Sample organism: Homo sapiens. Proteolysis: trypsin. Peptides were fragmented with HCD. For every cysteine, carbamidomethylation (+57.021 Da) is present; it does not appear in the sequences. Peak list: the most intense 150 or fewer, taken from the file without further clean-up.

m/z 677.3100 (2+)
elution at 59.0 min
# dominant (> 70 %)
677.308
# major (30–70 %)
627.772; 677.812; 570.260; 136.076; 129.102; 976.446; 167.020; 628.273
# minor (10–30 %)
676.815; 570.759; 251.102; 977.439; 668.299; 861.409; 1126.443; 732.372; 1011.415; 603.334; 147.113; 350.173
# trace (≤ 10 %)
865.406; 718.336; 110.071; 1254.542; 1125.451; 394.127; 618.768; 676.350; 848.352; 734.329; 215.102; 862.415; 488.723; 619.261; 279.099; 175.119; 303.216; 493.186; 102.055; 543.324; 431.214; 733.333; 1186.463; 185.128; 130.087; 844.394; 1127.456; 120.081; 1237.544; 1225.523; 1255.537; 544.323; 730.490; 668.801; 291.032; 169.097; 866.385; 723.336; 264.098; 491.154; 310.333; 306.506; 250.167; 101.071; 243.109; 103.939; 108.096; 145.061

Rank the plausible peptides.
#1 VN[Deamidated]YDEENWRK, probability 0.99

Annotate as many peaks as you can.
y1 +K at 147.113 | y2 +R at 303.216 | y4 +NW at 603.334 | y5 +E at 732.372 | y6 +E at 861.409 | y6 2+ at 431.214 | y7 +D at 976.446 | y7 2+ at 488.723 | y8 2+ +Y at 570.260 | y9 +N[Deamidated] at 1254.542 | y9 2+ at 627.772 | b2 +VN[Deamidated] at 215.102 | b4 +YD at 493.186 | y1-H2O at 129.102 | y1-NH3 at 130.087 | y6-NH3 at 844.394 | y9-H2O 2+ at 618.768 | y9-NH3 2+ at 619.261 | a3 at 350.173 | p-H2O 2+ at 668.299 | p 2+ at 677.308 | internal-N[Deamidated]Y-CO at 251.102 | internal-N[Deamidated]Y at 279.099 | internal-N[Deamidated]YD at 394.127 | E immonium at 102.055 | Y immonium at 136.076 | y8 2+ isotope at 570.759 | y9 2+ isotope at 628.273 | p-H2O 2+ isotope at 668.801 | p 2+ isotope at 677.812 | y6 isotope at 862.415 | y9 isotope at 1255.537

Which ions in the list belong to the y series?
y1, y2, y4, y5, y6, y7, y8 and y9.

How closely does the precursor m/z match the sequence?
Theoretical m/z 677.3071; mass error +4.2 ppm.

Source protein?
Aminopeptidase N (ANPEP, P15144), residues 632 to 641.

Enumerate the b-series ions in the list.
b2 and b4.